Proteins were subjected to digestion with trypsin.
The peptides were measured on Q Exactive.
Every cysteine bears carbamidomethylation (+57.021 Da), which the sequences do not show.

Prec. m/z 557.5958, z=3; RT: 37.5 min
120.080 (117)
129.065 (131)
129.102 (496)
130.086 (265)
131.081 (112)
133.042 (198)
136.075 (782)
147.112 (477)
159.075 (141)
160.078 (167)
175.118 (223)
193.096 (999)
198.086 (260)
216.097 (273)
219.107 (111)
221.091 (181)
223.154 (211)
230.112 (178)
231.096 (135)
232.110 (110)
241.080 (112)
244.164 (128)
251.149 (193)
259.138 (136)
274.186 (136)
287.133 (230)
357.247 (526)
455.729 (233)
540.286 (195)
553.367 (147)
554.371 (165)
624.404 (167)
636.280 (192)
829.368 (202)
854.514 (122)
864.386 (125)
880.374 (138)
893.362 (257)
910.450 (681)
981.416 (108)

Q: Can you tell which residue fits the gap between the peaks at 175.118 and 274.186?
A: The peaks are 99.068 apart, matching valine (V) with residue mass 99.068.

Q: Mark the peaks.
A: 910.450 [y7]; 216.097 [b3]; 198.086 [b3-H2O]; 455.729 [y7++]; 287.133 [b4]; 175.118 [y1]; 133.042 [imm. C(cam)]; 540.286 [y4]; 636.280 [y11++]; 159.075 [b2]; 259.138 [a4]; 274.186 [y2]; 131.081 [a2]

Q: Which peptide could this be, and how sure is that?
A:
  ASGAIGSGCPCIHEVR, 0.99

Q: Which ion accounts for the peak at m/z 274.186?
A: The peak at m/z 274.186 is assigned to y2, which represents the last 2 residues (VR), charge 1+.

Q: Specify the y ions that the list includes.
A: y1, y2, y4, y7 and y11.

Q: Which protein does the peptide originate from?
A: Nuclear pore complex protein Nup85 (NUP85, A0A671XDD7), residues 40 to 55.

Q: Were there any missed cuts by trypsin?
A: Count: 0.